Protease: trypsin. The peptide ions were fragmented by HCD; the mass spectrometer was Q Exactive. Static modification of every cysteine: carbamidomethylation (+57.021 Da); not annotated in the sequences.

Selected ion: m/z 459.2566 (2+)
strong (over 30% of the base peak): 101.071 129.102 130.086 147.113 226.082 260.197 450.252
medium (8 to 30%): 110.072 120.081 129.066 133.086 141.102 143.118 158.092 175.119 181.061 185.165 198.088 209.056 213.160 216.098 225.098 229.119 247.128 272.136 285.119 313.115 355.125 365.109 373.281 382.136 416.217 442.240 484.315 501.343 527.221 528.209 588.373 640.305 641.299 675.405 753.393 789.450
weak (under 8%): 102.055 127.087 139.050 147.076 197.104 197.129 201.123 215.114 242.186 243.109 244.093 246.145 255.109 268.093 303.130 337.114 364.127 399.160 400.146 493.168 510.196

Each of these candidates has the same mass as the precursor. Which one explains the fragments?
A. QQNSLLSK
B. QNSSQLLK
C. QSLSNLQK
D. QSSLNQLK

B; QNSSQLLK. In terms of matched b and y ions, the counts are 2 for A, 8 for B, 4 for C and 6 for D.

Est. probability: 0.99
Peak identities:
101.071 a1
129.102 y1-H2O
130.086 y1-NH3
147.113 y1
198.088 int SQ-H2O
215.114 a2
216.098 int SQ
225.098 b2-H2O
226.082 b2-NH3
242.186 y2-H2O
243.109 b2
260.197 y2
285.119 int SSQ-H2O
303.130 int SSQ
313.115 b3-NH3
373.281 y3
399.160 b4-H2O
400.146 b4-NH3
416.217 int SSQL
450.252 p-H2O^2
484.315 y4-NH3
501.343 y4
527.221 b5-H2O
528.209 b5-NH3
588.373 y5
640.305 b6-H2O
675.405 y6
753.393 b7-H2O
789.450 y7